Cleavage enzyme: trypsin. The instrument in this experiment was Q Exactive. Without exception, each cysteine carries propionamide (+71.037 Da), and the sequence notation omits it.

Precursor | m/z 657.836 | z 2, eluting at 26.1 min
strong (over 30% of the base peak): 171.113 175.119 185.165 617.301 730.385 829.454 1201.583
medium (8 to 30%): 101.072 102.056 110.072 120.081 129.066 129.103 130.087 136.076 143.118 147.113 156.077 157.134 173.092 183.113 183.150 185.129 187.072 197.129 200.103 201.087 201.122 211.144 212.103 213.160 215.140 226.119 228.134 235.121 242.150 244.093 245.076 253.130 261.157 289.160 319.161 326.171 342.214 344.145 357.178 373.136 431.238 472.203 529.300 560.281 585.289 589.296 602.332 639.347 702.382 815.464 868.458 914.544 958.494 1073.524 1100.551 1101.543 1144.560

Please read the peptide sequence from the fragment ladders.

Neutral mass 1313.657 Da (precursor m/z 657.836, 2+).

The y ladder begins at 19.018 (water plus a proton) and is read from the C-terminus:
y1 175.119: +156.101 = R
y3 431.238: +256.119 = a mass that would fit Q + Q
y4 560.281: +129.043 = E
y5 617.301: +57.020 = G
y6 730.385: +113.084 = L/I
y7 829.454: +99.069 = V
y8 958.494: +129.040 = E
y9 1073.524: +115.030 = D
y10 1144.560: +71.036 = A
y11 1201.583: +57.023 = G
From the end of the y ladder to the whole peptide (MH+): 113.08 = L/I

The b ions, taken from the N-terminus, build up from a proton (1.007):
b2 171.113: +170.106 = perhaps A + V, or G + L/I (order unknown)
b3 242.150: +71.037 = A
b4 357.178: +115.028 = D
b6 585.289: +228.111 = perhaps D + L/I, or E + V, or M + P (order unknown)

From these steps alone: LGADEVLGE(256.119 Da)R. L = Leu or Ile.

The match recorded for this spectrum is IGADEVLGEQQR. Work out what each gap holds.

256.119 Da is QQ, whose residues add up to 256.117.
The whole peptide comes to 1313.658 Da, against 1313.657 measured.

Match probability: 99%
Fragment matches:
y1+ +R	175.119
y3+ +QQ	431.238
y4+ +E	560.281
y5+ +G	617.301
y6+ +L	730.385
y7+ +V	829.454
y8+ +E	958.494
y9+ +D	1073.524
y10+ +A	1144.560
y11+ +G	1201.583
b2+ +IG	171.113
b3+ +A	242.150
b4+ +D	357.178
b6+ +EV	585.289
a2+	143.118
internal GA	129.066
internal VL-CO	185.165
internal AD	187.072
internal VL	213.160
internal GAD	244.093
internal DE	245.076
internal DEV	344.145
internal GADE	373.136
immonium Q	101.072
immonium E	102.056